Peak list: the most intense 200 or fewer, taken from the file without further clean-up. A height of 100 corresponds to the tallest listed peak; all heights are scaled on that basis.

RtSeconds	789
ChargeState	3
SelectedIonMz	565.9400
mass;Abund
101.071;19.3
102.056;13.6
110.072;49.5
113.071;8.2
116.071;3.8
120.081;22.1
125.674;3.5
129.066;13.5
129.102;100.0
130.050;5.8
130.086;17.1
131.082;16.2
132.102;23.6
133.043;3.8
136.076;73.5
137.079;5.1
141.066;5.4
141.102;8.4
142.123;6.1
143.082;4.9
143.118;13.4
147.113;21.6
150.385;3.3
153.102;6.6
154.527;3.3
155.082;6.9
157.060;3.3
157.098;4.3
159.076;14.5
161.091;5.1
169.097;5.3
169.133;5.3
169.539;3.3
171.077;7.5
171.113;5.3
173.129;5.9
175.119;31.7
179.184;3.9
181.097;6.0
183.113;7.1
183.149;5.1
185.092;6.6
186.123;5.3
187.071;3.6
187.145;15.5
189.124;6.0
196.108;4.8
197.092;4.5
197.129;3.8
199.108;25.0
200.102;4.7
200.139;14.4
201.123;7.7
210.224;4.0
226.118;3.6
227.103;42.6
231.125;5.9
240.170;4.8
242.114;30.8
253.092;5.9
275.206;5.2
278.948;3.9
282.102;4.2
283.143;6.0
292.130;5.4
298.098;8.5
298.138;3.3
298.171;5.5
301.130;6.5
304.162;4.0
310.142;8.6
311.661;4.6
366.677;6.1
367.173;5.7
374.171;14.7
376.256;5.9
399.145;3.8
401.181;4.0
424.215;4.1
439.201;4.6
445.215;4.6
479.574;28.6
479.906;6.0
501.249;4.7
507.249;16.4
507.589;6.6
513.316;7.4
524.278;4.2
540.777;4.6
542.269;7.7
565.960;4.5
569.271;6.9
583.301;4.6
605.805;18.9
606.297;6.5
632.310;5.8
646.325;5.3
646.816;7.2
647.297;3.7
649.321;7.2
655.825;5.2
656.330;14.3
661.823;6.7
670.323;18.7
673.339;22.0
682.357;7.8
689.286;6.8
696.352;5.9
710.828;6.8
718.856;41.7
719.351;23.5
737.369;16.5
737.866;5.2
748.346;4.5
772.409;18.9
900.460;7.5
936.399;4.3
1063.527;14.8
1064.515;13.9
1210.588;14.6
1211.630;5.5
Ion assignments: y1 (147.113) | y2 (275.206) | y3 (376.256) | y4 (513.316) | y5 (673.339) | y6 (772.409) | y7 (900.460) | y8 (1063.527) | y9 (1210.588) | y9++ (605.805) | y10++ (670.323) | y11++ (718.856) | b2 (159.076) | y1-H2O (129.102) | y1-NH3 (130.086) | y5-NH3 (656.330) | y10-NH3++ (661.823) | b2-H2O (141.066) | b3-H2O (242.114) | a2 (131.082) | int PEF (374.171) | int C[+57.0215]HT (399.145) | Q immonium (101.071) | E immonium (102.056) | H immonium (110.072) | F immonium (120.081) | C(cam) immonium (133.043) | Y immonium (136.076) | Y immonium 13C (137.079) | y11++ 13C (719.351)
Sequence: ASTPEFYQVC[+57.0215]HTKK
Match confidence: good
Modified residues: carbamidomethylation on C10; Precursor error: -6.2 ppm; Intensity explained: 48%; From protein: Actin-related protein 3 (ACTR3, P61158)

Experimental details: organism=Homo sapiens. The technique used to fragment the peptides was HCD.